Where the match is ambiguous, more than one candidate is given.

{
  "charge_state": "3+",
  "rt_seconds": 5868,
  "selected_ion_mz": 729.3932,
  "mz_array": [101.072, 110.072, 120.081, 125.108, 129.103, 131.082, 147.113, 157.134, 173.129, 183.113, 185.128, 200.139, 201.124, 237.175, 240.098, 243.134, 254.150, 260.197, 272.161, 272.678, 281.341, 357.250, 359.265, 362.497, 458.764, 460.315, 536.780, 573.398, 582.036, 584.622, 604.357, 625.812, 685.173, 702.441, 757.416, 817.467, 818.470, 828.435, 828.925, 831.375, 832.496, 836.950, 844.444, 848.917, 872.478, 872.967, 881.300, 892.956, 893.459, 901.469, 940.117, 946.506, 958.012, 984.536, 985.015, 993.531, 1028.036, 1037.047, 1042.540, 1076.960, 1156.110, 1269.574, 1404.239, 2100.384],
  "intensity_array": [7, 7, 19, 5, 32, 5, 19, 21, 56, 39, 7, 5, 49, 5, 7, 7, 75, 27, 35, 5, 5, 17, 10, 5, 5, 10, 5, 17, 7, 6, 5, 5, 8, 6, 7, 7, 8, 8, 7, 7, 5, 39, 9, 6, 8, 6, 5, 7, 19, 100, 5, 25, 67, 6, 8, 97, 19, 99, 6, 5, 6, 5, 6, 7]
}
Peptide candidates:
#1 LSALESRVQQQEDEITVLK, 99%
Formula: C93H160N26O34
Calculated mass: 2185.1590 Da
Matched intensity: 78%
From protein: Echinoderm microtubule-associated protein-like 4 (EML4, Q9HC35)
Precursor neutral mass: 2185.158 Da
Order taken from the database: S6-R7, V8-Q11
Marked peaks:
ion	m/z
y15++	901.469
y18++	1037.047
y17++	993.531
b3-H2O	254.150
y16++	958.012
a2	173.129
b2	201.124
b2-H2O	183.113
y14++	836.950
b3	272.161
y1-H2O	129.103
y2	260.197
y8	946.506
int(AL-CO)	157.134
y1	147.113
y18-H2O++	1028.036
y5	573.398
y4	460.315
y3	359.265
y17-NH3++	985.015
y14-NH3++	828.435
y15-NH3++	892.956
b7	757.416
int(LE)	243.134
y7	817.467
Imm-Q	101.072
int(AL)	185.128
y6	702.441

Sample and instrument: Species: Homo sapiens. Sample details: strain: K562; material: cytoplasmic fraction; extract: total protein; method: nanoLC-MS/MS Q Exactive Plus, data-dependent. The peptides result from digestion with trypsin. Fragmentation mode: HCD.